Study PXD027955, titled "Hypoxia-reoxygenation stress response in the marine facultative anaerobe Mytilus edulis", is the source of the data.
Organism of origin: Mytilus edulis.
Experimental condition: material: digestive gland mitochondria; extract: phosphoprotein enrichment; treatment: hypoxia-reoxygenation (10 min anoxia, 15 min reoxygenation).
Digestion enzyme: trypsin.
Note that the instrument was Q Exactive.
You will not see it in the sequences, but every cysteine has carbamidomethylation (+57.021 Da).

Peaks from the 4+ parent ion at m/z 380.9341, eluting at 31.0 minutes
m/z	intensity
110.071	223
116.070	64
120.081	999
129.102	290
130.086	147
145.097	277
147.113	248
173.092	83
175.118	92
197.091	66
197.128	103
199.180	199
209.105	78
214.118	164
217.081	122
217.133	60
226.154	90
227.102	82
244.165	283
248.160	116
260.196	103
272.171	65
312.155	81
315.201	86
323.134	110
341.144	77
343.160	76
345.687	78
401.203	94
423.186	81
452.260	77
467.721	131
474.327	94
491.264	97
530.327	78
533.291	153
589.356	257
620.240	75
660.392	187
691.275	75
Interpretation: VNEPFDETHHAPK 99%
Theoretical neutral mass: 1519.7056 Da; Precursor mass error: +1.1 ppm; Intensity explained: 59%; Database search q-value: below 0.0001; Taxon: Mytilus edulis; Order not fixed by the main ion series: V1-N2, P4-F5, D6-E7, T8-H9
Peak assignments: 120.081 imm F, 129.102 y(1)-H2O, 244.165 y(2), 147.113 y(1), 110.071 imm H, 214.118 b(2), 130.086 y(1)-NH3, 467.721 y(8)^2, 323.134 internal NEP-H2O, 401.203 y(7)-H2O^2, 226.154 y(2)-H2O, 315.201 y(3), 227.102 internal EP, 423.186 b(4)-NH3, 345.687 y(6)^2, 209.105 internal HA, 341.144 internal NEP, 452.260 y(4), 343.160 b(3), 197.091 b(2)-NH3